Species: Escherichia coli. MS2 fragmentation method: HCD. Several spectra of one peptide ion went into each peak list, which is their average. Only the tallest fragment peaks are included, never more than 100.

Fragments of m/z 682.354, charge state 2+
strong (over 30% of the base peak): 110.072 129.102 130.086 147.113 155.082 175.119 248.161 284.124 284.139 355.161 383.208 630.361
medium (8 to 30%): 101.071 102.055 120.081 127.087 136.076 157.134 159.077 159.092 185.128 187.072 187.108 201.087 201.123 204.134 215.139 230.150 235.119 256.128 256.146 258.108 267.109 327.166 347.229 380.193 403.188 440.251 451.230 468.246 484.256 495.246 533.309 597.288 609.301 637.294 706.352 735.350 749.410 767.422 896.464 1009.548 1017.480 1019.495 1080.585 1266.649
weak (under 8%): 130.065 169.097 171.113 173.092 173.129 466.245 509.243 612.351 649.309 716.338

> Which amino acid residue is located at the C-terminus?
That is lysine (K).

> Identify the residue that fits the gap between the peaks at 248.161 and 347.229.
The two peaks differ by 99.068; this matches valine (V), residue mass 99.068.

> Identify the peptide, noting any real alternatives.
PGEAIEHPWVTK (confidence 0.99)

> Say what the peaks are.
102.055 is E immonium | 110.072 is H immonium | 127.087 is a2+ | 129.102 is y1-H2O+ | 130.086 is y1-NH3+ | 147.113 is y1+ | 155.082 is b2+ | 157.134 is int(AI-CO) | 159.077 is int(GE-CO) | 159.092 is W immonium | 173.092 is int(EA-CO) | 173.129 is int(VT-CO) | 185.128 is int(AI) | 187.072 is int(GE) | 201.087 is int(EA) | 201.123 is int(VT) | 230.150 is y2-H2O+ | 235.119 is int(HP) | 248.161 is y2+ | 256.128 is a3+ | 256.146 is int(PW-CO) | 258.108 is int(GEA) | 267.109 is int(EH) | 284.124 is b3+ | 284.139 is int(PW) | 327.166 is a4+ | 347.229 is y3+ | 355.161 is b4+ | 380.193 is int(IEH) | 383.208 is int(PWV) | 440.251 is a5+ | 451.230 is int(AIEH) | 468.246 is b5+ | 484.256 is int(PWVT) | 509.243 is b9++ | 533.309 is y4+ | 597.288 is b6+ | 609.301 is b11++ | 612.351 is y5-H2O+ | 630.361 is y5+ | 716.338 is b7-H2O+ | 749.410 is y6-H2O+ | 767.422 is y6+ | 896.464 is y7+ | 1009.548 is y8+ | 1017.480 is b9+ | 1080.585 is y9+ | 1266.649 is y11+